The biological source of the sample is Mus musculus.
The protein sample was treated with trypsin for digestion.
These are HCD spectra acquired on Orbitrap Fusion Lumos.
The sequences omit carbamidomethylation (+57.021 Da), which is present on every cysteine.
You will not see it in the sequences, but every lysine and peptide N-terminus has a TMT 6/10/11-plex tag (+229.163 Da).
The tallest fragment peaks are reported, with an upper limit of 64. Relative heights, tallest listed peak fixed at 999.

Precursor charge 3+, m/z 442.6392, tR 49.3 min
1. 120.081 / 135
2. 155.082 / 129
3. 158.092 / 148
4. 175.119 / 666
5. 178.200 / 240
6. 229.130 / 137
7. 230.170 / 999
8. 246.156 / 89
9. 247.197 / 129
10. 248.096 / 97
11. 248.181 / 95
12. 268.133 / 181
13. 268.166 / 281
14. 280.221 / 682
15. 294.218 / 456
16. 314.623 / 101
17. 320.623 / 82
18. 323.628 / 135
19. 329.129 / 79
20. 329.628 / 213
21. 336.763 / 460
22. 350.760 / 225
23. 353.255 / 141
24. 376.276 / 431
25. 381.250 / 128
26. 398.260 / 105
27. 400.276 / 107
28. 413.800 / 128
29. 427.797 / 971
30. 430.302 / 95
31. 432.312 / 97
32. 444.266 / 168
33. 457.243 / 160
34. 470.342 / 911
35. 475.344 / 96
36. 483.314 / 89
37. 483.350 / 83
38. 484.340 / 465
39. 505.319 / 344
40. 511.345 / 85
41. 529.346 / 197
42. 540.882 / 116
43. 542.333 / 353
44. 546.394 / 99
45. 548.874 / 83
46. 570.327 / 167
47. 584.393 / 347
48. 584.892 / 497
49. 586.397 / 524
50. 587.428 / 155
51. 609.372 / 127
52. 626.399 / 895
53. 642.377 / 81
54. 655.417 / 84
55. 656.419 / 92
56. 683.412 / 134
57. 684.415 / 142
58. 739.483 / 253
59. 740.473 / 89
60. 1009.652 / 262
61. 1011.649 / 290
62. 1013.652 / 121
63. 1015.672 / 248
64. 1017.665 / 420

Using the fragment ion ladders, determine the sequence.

The neutral mass of the precursor (m/z 442.6392, 3+) is 1324.896 Da.

y series from the C-terminal end, starting value H2O + H+ (19.018):
y1 175.119: +156.101 = R
y2 246.156: +71.037 = A
y? 529.346: +283.190 = an unresolved gap
y? 626.399: +97.053 = P
y? 739.483: +113.084 = L/I
Gap between the last y ion and the whole peptide (MH+): 586.42 = K(+229.16) with the terminal +229.16

Result: KLP[283.190]AR, incomplete where a mass is shown. Any L could be I.

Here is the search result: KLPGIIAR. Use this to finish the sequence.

The gap of 283.190 is GII, calculated 283.190.
Peptide mass: 1324.896 Da (calculated).

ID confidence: confident
Fragment assignments: y1-NH3 at 158.092; y1 at 175.119; y2-NH3 at 229.130; cleaved tag at 230.170; y2 at 246.156; int. LPG at 268.166; b1++ at 294.218; b2++ at 350.760; int. LPGI at 381.250; b4++ at 427.797; b5++ at 484.340; y5 at 529.346; b6++ at 540.882; b1 at 587.428; y6-NH3 at 609.372; y6 at 626.399; y7 at 739.483